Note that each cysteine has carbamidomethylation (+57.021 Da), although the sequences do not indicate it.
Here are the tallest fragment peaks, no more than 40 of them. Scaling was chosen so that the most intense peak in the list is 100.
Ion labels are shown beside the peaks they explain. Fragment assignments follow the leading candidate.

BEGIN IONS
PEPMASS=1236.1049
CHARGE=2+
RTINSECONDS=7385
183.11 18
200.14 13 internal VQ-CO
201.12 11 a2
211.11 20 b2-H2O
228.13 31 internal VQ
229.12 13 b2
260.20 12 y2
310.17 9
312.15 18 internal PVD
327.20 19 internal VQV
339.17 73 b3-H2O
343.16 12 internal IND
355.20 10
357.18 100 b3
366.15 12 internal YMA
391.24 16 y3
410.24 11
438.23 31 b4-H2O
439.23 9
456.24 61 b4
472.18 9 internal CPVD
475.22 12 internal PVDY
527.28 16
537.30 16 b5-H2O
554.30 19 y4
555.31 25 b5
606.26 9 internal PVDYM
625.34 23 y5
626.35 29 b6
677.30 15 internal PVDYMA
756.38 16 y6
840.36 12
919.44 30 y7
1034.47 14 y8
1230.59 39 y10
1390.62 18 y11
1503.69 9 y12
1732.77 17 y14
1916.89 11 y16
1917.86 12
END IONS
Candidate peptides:
* EVQVVAINDLCPVDYMAYMLK: 99%
PTMs: only the fixed ones | Monoisotopic mass: 2470.1946 Da | Precursor error: +0.3 ppm | Cleavages seen: 16 of 20 | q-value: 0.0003 | Residues whose order the peaks leave open: E1-V2, N8-D9, P12-V13, L20-K21

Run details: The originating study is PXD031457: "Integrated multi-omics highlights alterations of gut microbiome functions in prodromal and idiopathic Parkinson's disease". Experimental condition: organism: human gut metagenome; material: feces. Peptides were produced with trypsin as the protease. For these measurements the instrument was Q Exactive HF.